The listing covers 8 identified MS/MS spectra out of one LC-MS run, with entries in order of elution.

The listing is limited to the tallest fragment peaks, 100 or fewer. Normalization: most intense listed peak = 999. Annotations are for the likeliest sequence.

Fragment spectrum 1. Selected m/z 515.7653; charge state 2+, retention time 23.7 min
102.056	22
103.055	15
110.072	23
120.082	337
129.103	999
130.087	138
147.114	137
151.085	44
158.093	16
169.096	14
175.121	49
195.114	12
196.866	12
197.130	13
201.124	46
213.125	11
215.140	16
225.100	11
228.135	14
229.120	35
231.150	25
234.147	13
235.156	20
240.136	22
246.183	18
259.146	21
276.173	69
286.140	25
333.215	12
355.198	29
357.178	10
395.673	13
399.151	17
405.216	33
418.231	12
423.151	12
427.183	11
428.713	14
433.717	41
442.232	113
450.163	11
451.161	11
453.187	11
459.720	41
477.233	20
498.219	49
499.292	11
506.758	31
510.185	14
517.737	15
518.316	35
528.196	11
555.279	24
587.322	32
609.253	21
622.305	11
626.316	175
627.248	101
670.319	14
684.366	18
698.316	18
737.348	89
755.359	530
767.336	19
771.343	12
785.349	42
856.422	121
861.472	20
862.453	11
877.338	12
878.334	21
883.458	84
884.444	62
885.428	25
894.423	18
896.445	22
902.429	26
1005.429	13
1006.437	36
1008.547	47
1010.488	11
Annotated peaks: y1 +K at 147.114; y2 +V at 246.183; y3 +S at 333.215; y5 +AE[Cation:Na] at 555.279; y6 +A at 626.316; y7 +E at 755.359; y8 +K at 883.458; y8(2+) at 442.232; b2 +FK at 276.173; b3 +E at 405.216; b6 +AAE[Cation:Na] at 698.316; b7 +S at 785.349; y1-H2O at 129.103; y1-NH3 at 130.087; y7-H2O at 737.348; y8-NH3(2+) at 433.717; b2-NH3 at 259.146; b7-H2O at 767.336; a6 at 670.319; p-H2O(2+) at 506.758; internal EAAE[Cation:Na] at 423.151; imm. E at 102.056; imm. F at 120.082
Matches:
#1 FKEAAESVK with a sodium ion in place of a proton (+21.982 Da); the site is not settled - probable

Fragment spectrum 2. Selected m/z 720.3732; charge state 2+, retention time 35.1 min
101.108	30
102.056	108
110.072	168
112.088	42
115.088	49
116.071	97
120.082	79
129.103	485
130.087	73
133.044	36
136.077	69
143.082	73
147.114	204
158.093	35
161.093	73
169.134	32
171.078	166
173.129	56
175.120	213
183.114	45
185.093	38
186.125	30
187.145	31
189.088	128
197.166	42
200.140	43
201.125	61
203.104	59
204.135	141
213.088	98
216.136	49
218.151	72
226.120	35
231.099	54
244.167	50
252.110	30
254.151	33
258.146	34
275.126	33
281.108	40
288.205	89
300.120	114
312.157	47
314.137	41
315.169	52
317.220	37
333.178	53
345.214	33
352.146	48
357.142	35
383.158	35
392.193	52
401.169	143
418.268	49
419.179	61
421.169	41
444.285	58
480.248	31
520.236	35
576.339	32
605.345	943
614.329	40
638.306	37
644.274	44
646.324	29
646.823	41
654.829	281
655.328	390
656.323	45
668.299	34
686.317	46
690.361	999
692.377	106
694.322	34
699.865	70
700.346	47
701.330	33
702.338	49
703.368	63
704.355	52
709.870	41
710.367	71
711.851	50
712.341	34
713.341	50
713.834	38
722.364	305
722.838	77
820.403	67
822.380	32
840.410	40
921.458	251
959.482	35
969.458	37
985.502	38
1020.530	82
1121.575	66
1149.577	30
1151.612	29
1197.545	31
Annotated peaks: y1 +K at 147.114; y2 +G at 204.135; y3 +E at 333.178; y4 +F at 480.248; y8 at 840.410; y9 +E at 969.458; y11 +NN at 1197.545; b9 at 959.482; y1-H2O at 129.103; y1-NH3 at 130.087; y2-H2O at 186.125; y3-H2O at 315.169; a1 at 101.108; imm. E at 102.056; imm. F at 120.082
Matches:
#1 KLNNETTSAFEGK via the M+1 peak - probable

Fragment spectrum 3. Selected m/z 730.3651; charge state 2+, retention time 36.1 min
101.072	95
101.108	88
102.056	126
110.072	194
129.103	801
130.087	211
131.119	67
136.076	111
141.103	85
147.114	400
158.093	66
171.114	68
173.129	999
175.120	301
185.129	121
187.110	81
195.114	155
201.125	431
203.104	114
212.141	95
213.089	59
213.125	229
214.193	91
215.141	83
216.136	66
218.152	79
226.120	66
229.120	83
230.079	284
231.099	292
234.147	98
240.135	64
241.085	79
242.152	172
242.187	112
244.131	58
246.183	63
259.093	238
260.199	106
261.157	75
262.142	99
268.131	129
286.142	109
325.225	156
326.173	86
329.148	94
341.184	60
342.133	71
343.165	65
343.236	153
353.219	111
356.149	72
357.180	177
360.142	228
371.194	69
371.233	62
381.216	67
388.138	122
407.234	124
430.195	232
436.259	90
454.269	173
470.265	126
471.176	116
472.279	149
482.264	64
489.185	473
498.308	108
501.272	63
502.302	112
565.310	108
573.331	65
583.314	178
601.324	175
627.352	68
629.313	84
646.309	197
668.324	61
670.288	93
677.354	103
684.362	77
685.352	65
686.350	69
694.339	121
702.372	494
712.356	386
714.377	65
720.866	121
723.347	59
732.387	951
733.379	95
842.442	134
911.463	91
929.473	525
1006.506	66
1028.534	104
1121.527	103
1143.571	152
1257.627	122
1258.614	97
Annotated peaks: y1 +K at 147.114; y2 +I at 260.199; y4 +HT at 498.308; y5 +E at 627.352; y7 +SQ at 842.442; y8 +S at 929.473; y9 +V at 1028.534; y10 +D at 1143.571; y11 +N at 1257.627; y11(2+) at 629.313; b2 +SL at 201.125; b4 +ND at 430.195; y1-H2O at 129.103; y1-NH3 at 130.087; y2-H2O at 242.187; y3-H2O at 343.236; y8-H2O at 911.463; a2 at 173.129; p-NH3(2+) at 720.866; internal NDV at 329.148; internal LND at 343.165; imm. Q at 101.072; imm. K at 101.108; imm. E at 102.056; imm. H at 110.072
Matches:
#1 SLNDVSSQEHTIK via the M+2 peak - probable

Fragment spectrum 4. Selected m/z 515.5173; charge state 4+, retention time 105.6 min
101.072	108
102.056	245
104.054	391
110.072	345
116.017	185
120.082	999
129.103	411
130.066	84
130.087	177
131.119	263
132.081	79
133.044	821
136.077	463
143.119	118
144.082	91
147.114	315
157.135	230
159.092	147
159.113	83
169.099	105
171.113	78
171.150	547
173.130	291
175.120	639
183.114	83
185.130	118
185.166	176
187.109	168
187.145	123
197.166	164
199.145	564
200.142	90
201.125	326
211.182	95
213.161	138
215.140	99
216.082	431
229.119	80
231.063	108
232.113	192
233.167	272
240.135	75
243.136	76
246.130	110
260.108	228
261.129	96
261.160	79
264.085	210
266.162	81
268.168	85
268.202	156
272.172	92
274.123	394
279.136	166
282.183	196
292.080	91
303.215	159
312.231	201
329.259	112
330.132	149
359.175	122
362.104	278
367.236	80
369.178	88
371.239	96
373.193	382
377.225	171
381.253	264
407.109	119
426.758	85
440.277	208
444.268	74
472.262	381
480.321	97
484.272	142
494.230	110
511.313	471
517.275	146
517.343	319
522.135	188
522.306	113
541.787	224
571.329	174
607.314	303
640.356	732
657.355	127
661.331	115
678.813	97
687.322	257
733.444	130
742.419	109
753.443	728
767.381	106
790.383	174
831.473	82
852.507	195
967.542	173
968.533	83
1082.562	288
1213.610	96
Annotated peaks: y1 +R at 175.120; y2 +K at 303.215; y3 +H at 440.277; y4 +A at 511.313; y5 +E at 640.356; y6 +I at 753.443; y6(2+) at 377.225; y7 +V at 852.507; y7(2+) at 426.758; y8 +D at 967.542; y8(2+) at 484.272; y9 +D at 1082.562; y9(2+) at 541.787; y10 +M at 1213.610; y10(2+) at 607.314; y11(2+) +C[Carbamidomethyl] at 687.322; b2 +VV at 199.145; b3 +L at 312.231; b4 +C[Carbamidomethyl] at 472.262; b5 +V at 571.329; y11-NH3(2+) at 678.813; a2 at 171.150; a4 at 444.268; internal DDV at 330.132; internal MDD at 362.104; internal VLC[Carbamidomethyl] at 373.193; internal C[Carbamidomethyl]MD at 407.109; internal C[Carbamidomethyl]MDD at 522.135; imm. E at 102.056; imm. M at 104.054; imm. H at 110.072; imm. C(cam) at 133.044
Matches:
#1 VVLC[Carbamidomethyl]VLC[Carbamidomethyl]MDDVIEAHKR via the M+2 peak - confident

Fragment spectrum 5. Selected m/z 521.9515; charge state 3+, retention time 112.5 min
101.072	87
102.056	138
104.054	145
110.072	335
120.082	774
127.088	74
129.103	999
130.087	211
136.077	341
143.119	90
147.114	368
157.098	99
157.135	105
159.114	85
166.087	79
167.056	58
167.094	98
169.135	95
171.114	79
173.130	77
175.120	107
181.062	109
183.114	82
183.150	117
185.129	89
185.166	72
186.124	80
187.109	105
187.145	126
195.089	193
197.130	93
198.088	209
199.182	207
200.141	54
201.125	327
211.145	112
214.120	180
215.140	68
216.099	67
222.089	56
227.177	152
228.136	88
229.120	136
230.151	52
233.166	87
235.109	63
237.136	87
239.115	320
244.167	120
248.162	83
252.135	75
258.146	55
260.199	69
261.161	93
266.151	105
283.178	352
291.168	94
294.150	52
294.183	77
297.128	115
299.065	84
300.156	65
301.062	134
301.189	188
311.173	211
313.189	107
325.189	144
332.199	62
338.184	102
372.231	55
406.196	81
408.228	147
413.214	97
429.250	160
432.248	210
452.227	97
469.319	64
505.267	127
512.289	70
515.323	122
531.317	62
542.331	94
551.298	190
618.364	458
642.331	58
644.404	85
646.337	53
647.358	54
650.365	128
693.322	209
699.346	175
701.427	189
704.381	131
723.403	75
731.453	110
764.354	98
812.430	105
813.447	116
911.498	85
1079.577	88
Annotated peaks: y1 +K at 147.114; y2 +P at 244.167; y3 +G at 301.189; y5 +TL at 515.323; y7 +SV at 701.427; y11 at 1079.577; y13(2+) +TL at 647.358; y14(2+) +N at 704.381; b2 +GV at 157.098; b7 at 693.322; b8 +A at 764.354; y1-NH3 at 130.087; y3-H2O at 283.178; a2 at 129.103; internal AVS at 258.146
Matches:
#1 GVNTLADAVSVTLGPK, carrying a sodium ion in place of a proton (+21.982 Da) at an undetermined site - probable

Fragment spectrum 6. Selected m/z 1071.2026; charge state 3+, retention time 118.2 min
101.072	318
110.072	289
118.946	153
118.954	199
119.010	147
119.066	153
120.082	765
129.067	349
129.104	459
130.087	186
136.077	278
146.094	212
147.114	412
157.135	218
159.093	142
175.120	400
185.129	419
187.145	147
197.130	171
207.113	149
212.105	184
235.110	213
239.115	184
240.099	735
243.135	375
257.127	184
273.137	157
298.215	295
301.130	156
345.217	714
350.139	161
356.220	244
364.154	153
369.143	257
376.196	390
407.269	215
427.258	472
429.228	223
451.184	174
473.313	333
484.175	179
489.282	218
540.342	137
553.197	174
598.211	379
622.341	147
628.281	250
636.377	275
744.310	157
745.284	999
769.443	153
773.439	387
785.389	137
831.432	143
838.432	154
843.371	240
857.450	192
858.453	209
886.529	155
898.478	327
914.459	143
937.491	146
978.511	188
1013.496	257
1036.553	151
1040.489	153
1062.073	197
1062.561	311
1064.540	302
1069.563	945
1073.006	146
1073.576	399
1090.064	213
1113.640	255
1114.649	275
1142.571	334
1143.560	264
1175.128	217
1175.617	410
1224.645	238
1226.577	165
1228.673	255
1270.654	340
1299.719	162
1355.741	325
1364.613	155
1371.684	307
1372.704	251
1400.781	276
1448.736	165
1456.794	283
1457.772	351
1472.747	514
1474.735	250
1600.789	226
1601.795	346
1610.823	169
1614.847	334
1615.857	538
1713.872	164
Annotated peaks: y1 +K at 147.114; y3 +PT at 345.217; y4 +K at 473.313; y5 +Y at 636.377; y6 +H at 773.439; y7 +I at 886.529; y10 +GAV at 1113.640; y11 +N[Deamidated] at 1228.673; y12 +A at 1299.719; y16 at 1615.857; y21(2+) at 1090.064; y23(2+) +GL at 1175.128; y24(2+) +V at 1224.645; b2 +QQ at 257.127; y1-H2O at 129.104; y1-NH3 at 130.087; b2-H2O at 239.115; b2-NH3 at 240.099; b3-NH3 at 369.143; b4-NH3 at 484.175; b5-NH3 at 598.211; b6-NH3 at 745.284; b7-H2O at 843.371; a1 at 101.072; p-H2O(3+) at 1064.540; internal SFD at 350.139; internal FDT at 364.154; internal HYK at 429.228; internal SFDT at 451.184; imm. H at 110.072; imm. F at 120.082; imm. Y at 136.077; y10+i at 1114.649
Matches:
#1 QQEDNFVGLSFDTISATGAN[Deamidated]GAVIHYKPTK via the M+2 peak - probable

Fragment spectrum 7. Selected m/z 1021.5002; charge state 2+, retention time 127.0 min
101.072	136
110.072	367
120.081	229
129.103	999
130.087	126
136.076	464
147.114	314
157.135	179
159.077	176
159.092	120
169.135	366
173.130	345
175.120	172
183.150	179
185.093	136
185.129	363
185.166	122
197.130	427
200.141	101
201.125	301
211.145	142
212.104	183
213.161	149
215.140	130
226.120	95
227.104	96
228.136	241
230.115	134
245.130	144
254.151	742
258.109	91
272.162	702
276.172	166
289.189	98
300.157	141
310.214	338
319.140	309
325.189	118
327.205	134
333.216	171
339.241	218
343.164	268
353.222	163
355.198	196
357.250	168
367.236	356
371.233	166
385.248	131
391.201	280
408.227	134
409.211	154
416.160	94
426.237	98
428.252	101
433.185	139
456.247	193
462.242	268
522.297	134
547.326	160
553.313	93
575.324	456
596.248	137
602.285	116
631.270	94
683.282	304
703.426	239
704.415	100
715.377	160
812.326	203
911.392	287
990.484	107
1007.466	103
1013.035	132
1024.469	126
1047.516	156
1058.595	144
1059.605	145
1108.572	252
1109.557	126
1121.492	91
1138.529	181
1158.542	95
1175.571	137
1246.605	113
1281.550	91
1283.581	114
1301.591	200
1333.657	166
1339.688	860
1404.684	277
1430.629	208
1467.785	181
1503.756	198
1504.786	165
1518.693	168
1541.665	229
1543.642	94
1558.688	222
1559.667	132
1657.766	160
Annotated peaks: y2 +HY at 319.140; y3 +N at 433.185; y4 +Y at 596.248; y5 +S at 683.282; y6 +E at 812.326; y7 +V at 911.392; y8 +I at 1024.469; y9 +N at 1138.529; y10 +Y at 1301.591; y11 +E at 1430.629; y12 +Q at 1558.688; y13 +V at 1657.766; b2 +LA at 185.129; b3 +S at 272.162; b4 +I at 385.248; y3-NH3 at 416.160; y9-NH3 at 1121.492; y10-H2O at 1283.581; y12-NH3 at 1541.665; b3-H2O at 254.151; b4-H2O at 367.236; a2 at 157.135; a4 at 357.250; internal NIV at 327.205; internal ASIV at 371.233; internal YNI at 391.201; internal SIVQ at 428.252; internal NIVE at 456.247; imm. Q at 101.072; imm. H at 110.072; imm. Y at 136.076
Matches:
#1 LASIVQEYNIVESYNHY - confident

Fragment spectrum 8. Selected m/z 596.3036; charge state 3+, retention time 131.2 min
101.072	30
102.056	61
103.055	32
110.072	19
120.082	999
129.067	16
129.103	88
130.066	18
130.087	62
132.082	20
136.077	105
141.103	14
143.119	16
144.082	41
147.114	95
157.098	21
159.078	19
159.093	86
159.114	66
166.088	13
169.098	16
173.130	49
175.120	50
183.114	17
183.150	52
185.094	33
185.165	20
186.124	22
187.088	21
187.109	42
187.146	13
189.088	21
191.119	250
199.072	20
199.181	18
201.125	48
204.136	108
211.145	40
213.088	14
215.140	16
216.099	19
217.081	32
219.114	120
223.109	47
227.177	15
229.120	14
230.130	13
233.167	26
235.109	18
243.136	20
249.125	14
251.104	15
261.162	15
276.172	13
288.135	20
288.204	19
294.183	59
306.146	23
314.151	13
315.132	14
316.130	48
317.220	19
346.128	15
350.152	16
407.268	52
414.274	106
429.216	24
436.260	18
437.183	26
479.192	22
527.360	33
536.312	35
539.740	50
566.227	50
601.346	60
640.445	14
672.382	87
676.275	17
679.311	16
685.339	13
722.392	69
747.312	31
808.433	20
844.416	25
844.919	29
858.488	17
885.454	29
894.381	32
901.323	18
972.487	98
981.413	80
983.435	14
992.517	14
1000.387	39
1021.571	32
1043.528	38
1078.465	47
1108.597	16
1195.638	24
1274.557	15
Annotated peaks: y1 +K at 147.114; y2 +G at 204.136; y3 +I at 317.220; y3(2+) at 159.114; y4 +P at 414.274; y5 +L at 527.360; y6 +I at 640.445; y9 +PD[Cation:Na]F at 1021.571; y10 +S at 1108.597; y11 +S at 1195.638; y15(2+) at 844.416; b2 +VS at 187.109; b9 at 1000.387; y1-H2O at 129.103; y1-NH3 at 130.087; y2-H2O at 186.124; b2-H2O at 169.098; internal SEE at 346.128; imm. E at 102.056; imm. F at 120.082; y15(2+)+i at 844.919
Matches:
#1 VSEEFSSPDFILPIGK with a sodium ion in place of a proton (+21.982 Da) (unlocalised) - probable

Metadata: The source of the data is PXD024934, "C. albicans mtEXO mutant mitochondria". Biological source: Candida albicans. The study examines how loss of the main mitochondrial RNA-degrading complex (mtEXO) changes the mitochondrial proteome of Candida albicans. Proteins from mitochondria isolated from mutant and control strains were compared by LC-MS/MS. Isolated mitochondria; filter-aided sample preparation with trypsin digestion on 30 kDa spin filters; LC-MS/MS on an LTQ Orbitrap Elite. Experimental condition: material: isolated mitochondria; extract: FASP trypsin digest. Proteolytic enzyme: trypsin. Spectra were recorded on LTQ Orbitrap Elite using HCD fragmentation.